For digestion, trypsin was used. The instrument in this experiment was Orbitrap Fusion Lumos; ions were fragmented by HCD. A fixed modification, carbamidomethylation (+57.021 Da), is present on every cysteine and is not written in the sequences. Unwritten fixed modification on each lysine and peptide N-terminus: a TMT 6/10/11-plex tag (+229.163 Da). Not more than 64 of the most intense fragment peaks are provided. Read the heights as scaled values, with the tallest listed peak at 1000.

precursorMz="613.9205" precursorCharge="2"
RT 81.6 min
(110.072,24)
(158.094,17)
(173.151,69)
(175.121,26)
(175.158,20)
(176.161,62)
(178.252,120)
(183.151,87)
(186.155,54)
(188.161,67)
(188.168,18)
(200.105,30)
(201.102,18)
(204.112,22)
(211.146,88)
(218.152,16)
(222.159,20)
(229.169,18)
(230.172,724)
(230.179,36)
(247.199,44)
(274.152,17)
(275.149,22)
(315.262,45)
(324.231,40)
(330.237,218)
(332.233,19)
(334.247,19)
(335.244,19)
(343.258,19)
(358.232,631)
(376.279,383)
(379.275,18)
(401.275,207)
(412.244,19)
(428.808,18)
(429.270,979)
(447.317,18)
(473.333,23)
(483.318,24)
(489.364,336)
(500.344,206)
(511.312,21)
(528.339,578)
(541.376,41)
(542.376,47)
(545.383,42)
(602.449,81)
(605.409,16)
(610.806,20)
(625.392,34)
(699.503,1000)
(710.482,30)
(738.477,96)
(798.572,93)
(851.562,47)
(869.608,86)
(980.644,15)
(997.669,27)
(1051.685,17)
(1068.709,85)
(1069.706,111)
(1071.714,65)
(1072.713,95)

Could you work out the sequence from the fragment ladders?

Precursor (2+) at m/z 613.9205: neutral mass 1225.826 Da.

From the C-terminus, the y series, with water plus one proton (19.018) as its origin:
y1 376.279: +357.261 = K(+229.16)
y2 489.364: +113.085 = L/I
y3 602.449: +113.085 = L/I
y4 699.503: +97.054 = P
y5 798.572: +99.069 = V
y6 869.608: +71.036 = A
From the last y ion up to MH+: 357.23 = Q with the terminal +229.16

In the b series, reading runs from the N-terminus and begins at a proton (1.007):
b1 358.232: +357.225 = Q with the terminal +229.16
b2 429.270: +71.038 = A
b3 528.339: +99.069 = V
b4 625.392: +97.053 = P
b5 738.477: +113.085 = L/I
b6 851.562: +113.085 = L/I
Remainder from the last b ion to MH+ minus water: 357.26 = K(+229.16)

We match the spectrum to QAVPILK, calculated mass 1225.816 Da. These steps cannot tell L from I.

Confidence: 0.99
Peak labels: y1 at 376.279; y2 at 489.364; y3 at 602.449; y4 at 699.503; y5 at 798.572; y6 at 869.608; b1 at 358.232; b2 at 429.270; b3 at 528.339; b4 at 625.392; b5 at 738.477; b6 at 851.562; b2-NH3 at 412.244; b3-NH3 at 511.312; a1 at 330.237; a2 at 401.275; a3 at 500.344; a5 at 710.482; precursor-NH3 2+ at 605.409; int(PI-CO) at 183.151; int(PI) at 211.146; int(PIL) at 324.231; intact tag at 230.172